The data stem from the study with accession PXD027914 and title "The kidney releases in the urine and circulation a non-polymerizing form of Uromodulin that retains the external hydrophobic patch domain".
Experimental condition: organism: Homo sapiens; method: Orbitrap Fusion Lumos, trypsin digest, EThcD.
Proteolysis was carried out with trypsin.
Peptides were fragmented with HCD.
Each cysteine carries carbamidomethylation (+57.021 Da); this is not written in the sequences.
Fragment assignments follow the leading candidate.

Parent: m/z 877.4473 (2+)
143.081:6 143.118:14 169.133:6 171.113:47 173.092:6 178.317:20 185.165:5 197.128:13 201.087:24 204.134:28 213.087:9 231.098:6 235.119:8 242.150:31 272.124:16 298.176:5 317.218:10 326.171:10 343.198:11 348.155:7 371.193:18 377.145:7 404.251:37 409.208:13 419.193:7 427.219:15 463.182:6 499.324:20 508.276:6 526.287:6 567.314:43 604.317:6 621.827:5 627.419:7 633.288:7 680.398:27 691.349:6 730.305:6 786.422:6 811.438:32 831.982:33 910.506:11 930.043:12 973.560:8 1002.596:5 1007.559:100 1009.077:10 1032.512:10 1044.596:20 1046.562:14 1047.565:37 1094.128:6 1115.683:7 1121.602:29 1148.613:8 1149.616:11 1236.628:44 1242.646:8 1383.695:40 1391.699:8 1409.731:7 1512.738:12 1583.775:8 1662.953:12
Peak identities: 204.134 -> y2 +GK; 317.218 -> y3 +I; 404.251 -> y4 +S; 567.314 -> y5 +Y; 680.398 -> y6 +L; 811.438 -> y7 +M; 910.506 -> y8 +V; 1007.559 -> y9 +P; 1121.602 -> y10 +N; 1236.628 -> y11 +D; 1383.695 -> y12 +F; 1512.738 -> y13 +E; 1583.775 -> y14 +A; 171.113 -> b2 +VA; 242.150 -> b3 +A; 371.193 -> b4 +E; 633.288 -> b6 +FD; 730.305 -> b7-NH3; 143.118 -> a2; 343.198 -> a4; 143.081 -> AA internal; 169.133 -> PV-CO internal; 173.092 -> AE-CO internal; 197.128 -> PV internal; 201.087 -> AE internal; 272.124 -> AAE internal; 348.155 -> AEF internal; 377.145 -> FDN internal; 419.193 -> AAEF internal; 463.182 -> AEFD internal; 604.317 -> PVMLY internal; 691.349 -> PVMLYS internal
Proposed sequence: VAAEFDNPVMLYSIGK (0.99)
Modifications: none | Formula: C80H124N18O24S | Bond coverage: 13 of 15 | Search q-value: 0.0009 | Measured neutral mass: 1752.880 Da | Termini: one end was not made by the enzyme | Order taken from the database: V1-A2, G15-K16